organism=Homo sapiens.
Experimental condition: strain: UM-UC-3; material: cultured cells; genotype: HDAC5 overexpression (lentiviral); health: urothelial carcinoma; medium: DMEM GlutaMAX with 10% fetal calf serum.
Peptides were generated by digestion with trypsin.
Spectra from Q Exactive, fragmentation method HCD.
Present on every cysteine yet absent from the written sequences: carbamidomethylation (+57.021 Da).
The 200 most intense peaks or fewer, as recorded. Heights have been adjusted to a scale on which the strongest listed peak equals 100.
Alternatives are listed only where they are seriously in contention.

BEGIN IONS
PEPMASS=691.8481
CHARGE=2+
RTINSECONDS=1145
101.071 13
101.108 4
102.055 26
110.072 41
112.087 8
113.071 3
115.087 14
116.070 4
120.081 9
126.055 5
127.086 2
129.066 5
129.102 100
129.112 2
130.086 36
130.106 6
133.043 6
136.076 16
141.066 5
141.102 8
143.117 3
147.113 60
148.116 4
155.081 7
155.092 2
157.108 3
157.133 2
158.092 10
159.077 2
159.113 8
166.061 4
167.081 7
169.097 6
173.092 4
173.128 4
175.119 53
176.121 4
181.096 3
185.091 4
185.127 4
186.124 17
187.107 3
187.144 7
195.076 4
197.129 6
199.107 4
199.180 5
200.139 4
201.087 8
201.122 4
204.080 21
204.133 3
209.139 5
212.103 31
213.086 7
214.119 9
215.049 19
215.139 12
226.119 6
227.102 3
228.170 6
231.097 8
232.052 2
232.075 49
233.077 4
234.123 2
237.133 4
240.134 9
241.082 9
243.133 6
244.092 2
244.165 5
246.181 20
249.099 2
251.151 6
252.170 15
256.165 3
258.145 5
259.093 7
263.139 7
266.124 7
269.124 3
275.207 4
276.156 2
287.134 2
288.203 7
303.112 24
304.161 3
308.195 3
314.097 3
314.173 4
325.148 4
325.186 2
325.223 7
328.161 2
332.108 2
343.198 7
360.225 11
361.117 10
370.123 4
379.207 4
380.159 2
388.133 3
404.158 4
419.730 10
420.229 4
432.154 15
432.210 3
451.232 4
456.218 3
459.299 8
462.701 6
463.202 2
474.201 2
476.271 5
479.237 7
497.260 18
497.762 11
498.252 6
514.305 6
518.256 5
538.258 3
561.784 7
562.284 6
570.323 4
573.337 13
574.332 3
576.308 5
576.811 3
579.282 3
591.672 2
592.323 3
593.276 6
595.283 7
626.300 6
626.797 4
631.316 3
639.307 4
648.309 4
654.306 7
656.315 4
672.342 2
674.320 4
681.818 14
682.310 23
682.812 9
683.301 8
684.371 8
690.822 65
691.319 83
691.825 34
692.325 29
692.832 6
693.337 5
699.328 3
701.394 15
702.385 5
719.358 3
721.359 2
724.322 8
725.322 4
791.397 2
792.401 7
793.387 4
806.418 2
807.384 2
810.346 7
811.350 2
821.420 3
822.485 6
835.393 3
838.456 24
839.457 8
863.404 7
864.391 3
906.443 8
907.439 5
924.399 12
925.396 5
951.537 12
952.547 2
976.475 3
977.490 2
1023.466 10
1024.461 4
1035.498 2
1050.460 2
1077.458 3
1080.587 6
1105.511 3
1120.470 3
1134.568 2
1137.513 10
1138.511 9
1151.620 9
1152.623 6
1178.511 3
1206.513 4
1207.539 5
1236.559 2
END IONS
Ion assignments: 147.113 is y1 +K, 246.181 is y2 +V, 360.225 is y3 +N, 573.337 is y5 +NV, 701.394 is y6 +Q, 838.456 is y7 +H, 419.730 is y7++, 951.537 is y8 +L, 476.271 is y8++, 1080.587 is y9 +E, 1151.620 is y10 +A, 576.308 is y10++, 232.075 is b2 +AC, 303.112 is b3 +A, 432.154 is b4 +E, 810.346 is b7 +LHQ, 924.399 is b8 +N, 462.701 is b8++, 1023.466 is b9 +V, 1137.513 is b10 +N, 129.102 is y1-H2O, 130.086 is y1-NH3, 228.170 is y2-H2O, 343.198 is y3-NH3, 684.371 is y6-NH3, 821.420 is y7-NH3, 1120.470 is b10-NH3, 204.080 is a2, 404.158 is a4, 314.173 is internal AEL, 328.161 is internal NVN, 361.117 is internal CAE, 379.207 is internal LHQ, 451.232 is internal AELH, 456.218 is internal QNVN, 474.201 is internal CAEL, 479.237 is internal HQNV, 101.071 is immonium Q, 101.108 is immonium K, 102.055 is immonium E, 110.072 is immonium H, 133.043 is immonium C(cam), 130.106 is y1-H2O 13C, 148.116 is y1 13C, 233.077 is b2 13C, 420.229 is y7++ 13C, 463.202 is b8++ 13C, 576.811 is y10++ 13C, 811.350 is b7 13C, 839.457 is y7 13C, 925.396 is b8 13C, 952.547 is y8 13C, 1024.461 is b9 13C, 1138.511 is b10 13C, 1152.623 is y10 13C
Candidate peptides:
* ACAELHQNVNVK (99%)
Formula: C57H95N19O19S; Monoisotopic mass: 1381.6772 Da; Mass error: +3.2 ppm; Matched intensity: 40%; Backbone bonds with an ion: 10 of 11; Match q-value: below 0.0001; Protein match: Vacuolar protein sorting-associated protein 35 (VPS35, Q96QK1); Residues: 285-296; Neutral mass: 1381.682 Da